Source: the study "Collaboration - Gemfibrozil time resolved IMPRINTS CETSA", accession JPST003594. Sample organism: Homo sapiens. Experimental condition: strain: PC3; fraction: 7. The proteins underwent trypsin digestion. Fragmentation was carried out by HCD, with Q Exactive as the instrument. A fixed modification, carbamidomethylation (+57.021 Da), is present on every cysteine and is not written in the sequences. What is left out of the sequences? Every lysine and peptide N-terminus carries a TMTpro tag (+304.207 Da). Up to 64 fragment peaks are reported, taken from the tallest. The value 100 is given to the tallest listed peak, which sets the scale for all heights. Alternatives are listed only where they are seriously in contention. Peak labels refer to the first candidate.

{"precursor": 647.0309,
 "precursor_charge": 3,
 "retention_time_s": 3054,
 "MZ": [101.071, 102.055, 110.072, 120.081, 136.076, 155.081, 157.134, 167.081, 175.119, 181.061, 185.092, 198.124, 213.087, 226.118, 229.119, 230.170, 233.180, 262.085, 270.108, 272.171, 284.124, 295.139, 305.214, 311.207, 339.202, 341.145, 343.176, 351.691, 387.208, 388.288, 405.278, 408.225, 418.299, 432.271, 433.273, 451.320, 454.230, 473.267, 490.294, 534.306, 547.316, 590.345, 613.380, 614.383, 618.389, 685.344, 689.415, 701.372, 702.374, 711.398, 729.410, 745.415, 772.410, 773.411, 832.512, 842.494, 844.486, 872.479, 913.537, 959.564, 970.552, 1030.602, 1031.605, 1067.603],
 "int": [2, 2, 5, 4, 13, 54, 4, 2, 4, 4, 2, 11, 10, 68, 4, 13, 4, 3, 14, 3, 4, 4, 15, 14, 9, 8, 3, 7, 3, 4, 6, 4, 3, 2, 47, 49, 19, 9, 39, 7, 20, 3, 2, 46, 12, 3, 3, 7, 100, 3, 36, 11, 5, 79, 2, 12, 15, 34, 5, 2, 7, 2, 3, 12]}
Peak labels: Q immonium 101.071, Y immonium 136.076, int GP 155.081, int PD-CO 185.092, int PD 213.087, int PGA 226.118, int LD 229.119, int GPD 270.108, int PDA 284.124, tag ion 305.214, int PGAL 339.202, int GPDA 341.145, a1 405.278, b1 433.273, y1 451.320, int PGALD 454.230, b2-NH3 473.267, b2 490.294, y7++ 534.306, y2 614.383, b4-NH3 685.344, b4 702.374, y3-H2O 711.398, y3 729.410, a5 745.415, b5 773.411, y4 842.494, a6 844.486, b6 872.479, y5 913.537, y6 970.552, y7 1067.603
Peptide matches:
1. QGPDAVPGALDYK 99%
Theoretical neutral mass: 1938.0708 Da
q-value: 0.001
From protein: Alpha-actinin-4 (ACTN4, O43707)
Taxon: Homo sapiens
Order not fixed by the main ion series: P3-D4